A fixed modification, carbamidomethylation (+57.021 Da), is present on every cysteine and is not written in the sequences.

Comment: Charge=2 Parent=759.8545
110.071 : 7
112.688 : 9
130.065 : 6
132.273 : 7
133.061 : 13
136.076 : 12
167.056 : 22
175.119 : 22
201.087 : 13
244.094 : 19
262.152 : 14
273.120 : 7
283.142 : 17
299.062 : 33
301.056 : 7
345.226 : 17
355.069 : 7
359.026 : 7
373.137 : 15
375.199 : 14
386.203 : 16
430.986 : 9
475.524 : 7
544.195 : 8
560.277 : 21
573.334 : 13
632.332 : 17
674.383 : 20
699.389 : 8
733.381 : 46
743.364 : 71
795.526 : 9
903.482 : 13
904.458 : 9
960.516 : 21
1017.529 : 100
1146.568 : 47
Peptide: GDAEEGGGLTSGLAER, almost certain
Modifications: none
Share of listed intensity explained: 47%
Cleavages seen: 9 of 15
Measured neutral mass: 1517.694 Da
Order taken from the database: G1-A3, G8-L9, S11-L13, A14-E15
Peaks accounted for:
110.071 : 7 = ?
112.688 : 9 = ?
130.065 : 6 = ?
132.273 : 7 = ?
133.061 : 13 = ?
136.076 : 12 = ?
167.056 : 22 = ?
175.119 : 22 = y1
201.087 : 13 = internal AE
244.094 : 19 = b3
262.152 : 14 = ?
273.120 : 7 = ?
283.142 : 17 = ?
299.062 : 33 = ?
301.056 : 7 = ?
345.226 : 17 = ?
355.069 : 7 = ?
359.026 : 7 = ?
373.137 : 15 = b4
375.199 : 14 = y3
386.203 : 16 = ?
430.986 : 9 = ?
475.524 : 7 = ?
544.195 : 8 = ?
560.277 : 21 = ?
573.334 : 13 = ?
632.332 : 17 = y6
674.383 : 20 = ?
699.389 : 8 = ?
733.381 : 46 = y7
743.364 : 71 = ?
795.526 : 9 = ?
903.482 : 13 = y9
904.458 : 9 = ?
960.516 : 21 = y10
1017.529 : 100 = y11
1146.568 : 47 = y12

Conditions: The sample derives from Pseudomonas aeruginosa BWHPSA046. Sample conditions: strain: PAO1; material: total cell lysate; extract: streptavidin enrichment of desthiobiotin-clicked proteins. Cleavage enzyme: trypsin. Source instrument: Q Exactive Plus. Peaks come from MaxQuant's processed lists, in which most multiply charged fragments are given as 1+.